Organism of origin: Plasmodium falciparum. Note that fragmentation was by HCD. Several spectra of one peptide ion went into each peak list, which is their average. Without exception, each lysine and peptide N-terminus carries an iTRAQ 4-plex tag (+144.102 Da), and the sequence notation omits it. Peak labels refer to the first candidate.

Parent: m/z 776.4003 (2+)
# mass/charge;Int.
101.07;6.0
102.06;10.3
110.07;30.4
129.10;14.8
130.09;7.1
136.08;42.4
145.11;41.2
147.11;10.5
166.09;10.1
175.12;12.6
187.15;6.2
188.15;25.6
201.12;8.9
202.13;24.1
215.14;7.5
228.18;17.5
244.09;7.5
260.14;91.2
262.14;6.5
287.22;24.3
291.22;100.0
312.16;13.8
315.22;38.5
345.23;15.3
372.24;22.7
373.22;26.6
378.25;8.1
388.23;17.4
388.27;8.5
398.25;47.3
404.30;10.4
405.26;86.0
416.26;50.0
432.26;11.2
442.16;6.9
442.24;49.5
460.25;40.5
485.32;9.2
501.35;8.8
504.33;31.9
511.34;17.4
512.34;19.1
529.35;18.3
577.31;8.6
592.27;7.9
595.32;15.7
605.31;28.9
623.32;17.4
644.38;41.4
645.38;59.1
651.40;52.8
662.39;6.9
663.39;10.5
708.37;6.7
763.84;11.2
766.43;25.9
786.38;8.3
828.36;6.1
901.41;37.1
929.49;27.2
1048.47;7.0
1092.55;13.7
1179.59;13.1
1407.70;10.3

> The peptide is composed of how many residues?
Residue count: 10.

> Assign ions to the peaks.
| m/z | ion |
|---|---|
| 291.22 | y1 |
| 405.26 | y2 |
| 504.33 | y3 |
| 651.40 | y4 |
| 766.43 | y5 |
| 929.49 | y6 |
| 1092.55 | y7 |
| 1179.59 | y8 |
| 260.14 | b1 |
| 373.22 | b2 |
| 460.25 | b3 |
| 623.32 | b4 |
| 786.38 | b5 |
| 901.41 | b6 |
| 1048.47 | b7 |
| 388.23 | y2-NH3 |
| 442.24 | b3-H2O |
| 605.31 | b4-H2O |
| 345.23 | a2 |
| 432.26 | a3 |
| 595.32 | a4 |
| 201.12 | internal LS |
| 442.16 | internal YYD |
| 136.08 | Imm-Y |
| 145.11 | whole tag |

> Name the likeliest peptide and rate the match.
DLSYYDFVNK
Confidence in the match: high, 99%